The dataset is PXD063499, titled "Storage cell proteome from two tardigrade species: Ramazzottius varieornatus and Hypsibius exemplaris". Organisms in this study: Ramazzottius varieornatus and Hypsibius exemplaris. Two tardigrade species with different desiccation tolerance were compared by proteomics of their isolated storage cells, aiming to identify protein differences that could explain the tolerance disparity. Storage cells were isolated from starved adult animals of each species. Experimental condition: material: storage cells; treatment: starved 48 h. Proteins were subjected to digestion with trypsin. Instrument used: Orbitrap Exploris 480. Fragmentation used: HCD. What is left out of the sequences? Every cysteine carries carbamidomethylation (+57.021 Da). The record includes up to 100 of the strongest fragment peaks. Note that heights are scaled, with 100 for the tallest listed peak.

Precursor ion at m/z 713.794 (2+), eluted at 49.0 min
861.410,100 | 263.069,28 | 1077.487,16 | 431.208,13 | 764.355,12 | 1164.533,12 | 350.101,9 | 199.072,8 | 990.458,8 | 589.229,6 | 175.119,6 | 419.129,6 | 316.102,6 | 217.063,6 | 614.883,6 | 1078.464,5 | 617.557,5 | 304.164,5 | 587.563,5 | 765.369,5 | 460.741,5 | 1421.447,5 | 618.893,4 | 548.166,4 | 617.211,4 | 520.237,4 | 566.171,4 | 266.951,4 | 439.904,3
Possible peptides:
1. M[Oxidation]DSSEPPFSEER, 0.99
Modifications: oxidation on M1
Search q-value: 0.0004
Measured neutral mass: 1425.573 Da
Assigned peaks: 175.119 = y1, 199.072 = b2-CH4SO, 263.069 = b2, 304.164 = y2, 350.101 = b3, 419.129 = b4-H2O, 431.208 = y7++, 520.237 = y4, 548.166 = b5-H2O, 566.171 = b5, 764.355 = y6, 861.410 = y7, 990.458 = y8, 1077.487 = y9, 1164.533 = y10